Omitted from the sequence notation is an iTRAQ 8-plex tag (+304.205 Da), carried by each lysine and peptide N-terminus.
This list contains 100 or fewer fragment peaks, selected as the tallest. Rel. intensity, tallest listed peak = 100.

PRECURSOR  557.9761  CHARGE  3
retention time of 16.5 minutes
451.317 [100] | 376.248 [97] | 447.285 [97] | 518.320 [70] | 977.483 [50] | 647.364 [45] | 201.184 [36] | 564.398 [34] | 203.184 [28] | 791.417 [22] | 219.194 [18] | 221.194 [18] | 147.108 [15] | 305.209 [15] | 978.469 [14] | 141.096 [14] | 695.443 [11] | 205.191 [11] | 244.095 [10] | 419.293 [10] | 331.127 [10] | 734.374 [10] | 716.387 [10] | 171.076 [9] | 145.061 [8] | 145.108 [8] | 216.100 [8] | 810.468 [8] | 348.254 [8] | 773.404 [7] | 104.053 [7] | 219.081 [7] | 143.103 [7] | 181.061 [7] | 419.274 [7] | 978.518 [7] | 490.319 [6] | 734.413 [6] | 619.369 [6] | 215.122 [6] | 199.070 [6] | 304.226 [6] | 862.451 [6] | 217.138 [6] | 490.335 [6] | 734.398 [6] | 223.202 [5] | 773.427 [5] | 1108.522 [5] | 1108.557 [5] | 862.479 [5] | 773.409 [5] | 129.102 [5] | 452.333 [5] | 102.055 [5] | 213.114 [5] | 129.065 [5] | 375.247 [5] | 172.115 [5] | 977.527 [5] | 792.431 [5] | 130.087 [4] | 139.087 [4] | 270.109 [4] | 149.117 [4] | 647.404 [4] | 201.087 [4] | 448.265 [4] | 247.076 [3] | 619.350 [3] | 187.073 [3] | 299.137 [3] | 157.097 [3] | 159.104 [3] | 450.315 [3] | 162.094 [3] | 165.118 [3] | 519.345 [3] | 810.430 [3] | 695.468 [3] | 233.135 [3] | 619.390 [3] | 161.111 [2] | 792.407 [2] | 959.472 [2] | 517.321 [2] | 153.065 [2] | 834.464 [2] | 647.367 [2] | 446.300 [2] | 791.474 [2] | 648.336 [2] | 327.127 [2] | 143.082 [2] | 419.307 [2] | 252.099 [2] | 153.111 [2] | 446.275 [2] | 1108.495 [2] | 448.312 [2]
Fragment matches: E immonium = 102.055; M immonium = 104.053; GA internal = 129.065; AA internal = 143.082; SG internal = 145.061; AD internal = 187.073; AE internal = 201.087; SGA internal = 216.100; DM-CO internal = 219.081; GAD internal = 244.095; DM internal = 247.076; intact tag = 305.209; SGAD internal = 331.127; a1 = 348.254; b1 = 376.248; a2 = 419.293; b2 = 447.285; y1 = 451.317; b3 = 518.320; y2 = 564.398; a4 = 619.369; b4 = 647.367; y3 = 695.443; b5-H2O = 716.387; b5 = 734.398; b6-H2O = 773.409; b6 = 791.417; b6+i = 792.407; b6+i = 792.431; y4 = 810.468; a7 = 834.464; b7 = 862.451; b8-H2O = 959.472; b8 = 977.483; b9 = 1108.522
Best hit: AAAESGADMIK (prob. 0.99)
Modified residues: only the fixed ones
Elemental formula: C57[13C]14H122N18[15N]2O23S
Theoretical neutral mass: 1670.9123 Da
Mass error: -3.5 ppm
Share of listed intensity explained: 60%
Backbone bonds with an ion: 10 of 10
Organism: Thermococcus eurythermalis
Observed mass: 1670.906 Da

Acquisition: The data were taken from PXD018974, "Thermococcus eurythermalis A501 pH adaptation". Origin (species): Thermococcus eurythermalis. The proteome of the piezophilic hyperthermophilic archaeon Thermococcus eurythermalis A501 was profiled to study cross-stress adaptation. This dataset covers pH adaptation: cells grown at low pH (pH 4) or high pH (pH 9), compared with optimal conditions (85°C, pH 7, 2.3% NaCl), with four replicate cultures per condition quantified by 8-plex iTRAQ. Cells lysed in urea/thiourea/CHAPS buffer, reduced, alkylated and acetone-precipitated; trypsin digest; 8-plex iTRAQ labelling; SCX fractionation into 20 fractions; nano-LC C18 reversed-phase, TripleTOF 5600, IDA positive mode. Sample details: strain: A501; material: cells; medium: Thermococcales rich medium; time: mid-exponential phase; mixed conditions: pH 4, pH 7 (control), pH 9; genome: CP008887-CP008888. Cleavage enzyme: trypsin. Spectra from TripleTOF 5600.